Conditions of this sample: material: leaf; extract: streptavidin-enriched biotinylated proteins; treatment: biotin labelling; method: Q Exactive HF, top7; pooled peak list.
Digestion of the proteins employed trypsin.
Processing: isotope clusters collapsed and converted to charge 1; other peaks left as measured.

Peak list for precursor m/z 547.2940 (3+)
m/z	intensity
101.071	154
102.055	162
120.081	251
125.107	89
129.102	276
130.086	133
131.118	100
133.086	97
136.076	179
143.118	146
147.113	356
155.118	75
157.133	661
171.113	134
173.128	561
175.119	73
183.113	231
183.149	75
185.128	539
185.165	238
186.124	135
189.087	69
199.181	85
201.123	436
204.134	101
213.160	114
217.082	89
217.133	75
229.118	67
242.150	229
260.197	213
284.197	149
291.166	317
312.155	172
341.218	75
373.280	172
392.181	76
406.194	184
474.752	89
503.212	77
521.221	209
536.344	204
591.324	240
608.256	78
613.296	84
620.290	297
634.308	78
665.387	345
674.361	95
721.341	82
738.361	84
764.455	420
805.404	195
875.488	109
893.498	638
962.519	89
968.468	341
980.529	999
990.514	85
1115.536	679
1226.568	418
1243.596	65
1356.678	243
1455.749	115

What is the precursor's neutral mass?
A neutral mass of 1638.860 Da follows from (m/z − 1.00728) × 3.

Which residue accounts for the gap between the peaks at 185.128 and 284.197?
Observed difference: 99.069. Matching residue: valine (V). Residue mass: 99.068.

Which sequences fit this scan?
LAVLQFYK(cam)VDDSGK [0.90]

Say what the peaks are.
immonium Q 101.071
immonium F 120.081
y1-H2O+ 129.102
y1-NH3+ 130.086
immonium Y 136.076
int. AV-CO 143.118
y1+ 147.113
a2+ 157.133
int. AV 171.113
b2+ 185.128
int. VL-CO 185.165
y2-H2O+ 186.124
y2+ 204.134
int. VL 213.160
int. LQ 242.150
b3+ 284.197
y3+ 291.166
int. VLQ 341.218
y4+ 406.194
y5-H2O+ 503.212
y5+ 521.221
y10-H2O++ 613.296
y6+ 620.290
y7+ 805.404
y8+ 968.468
y9+ 1115.536
y10-NH3+ 1226.568
y10+ 1243.596
y11+ 1356.678
y12+ 1455.749

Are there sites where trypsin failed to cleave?
Missed cleavages: none.

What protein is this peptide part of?
Ubiquitin-40S ribosomal protein S27a-like (LOC104225033, A0A1U7WCX2, Nicotiana sylvestris), residues 100 to 113 (other genes whose proteins hold it: 5).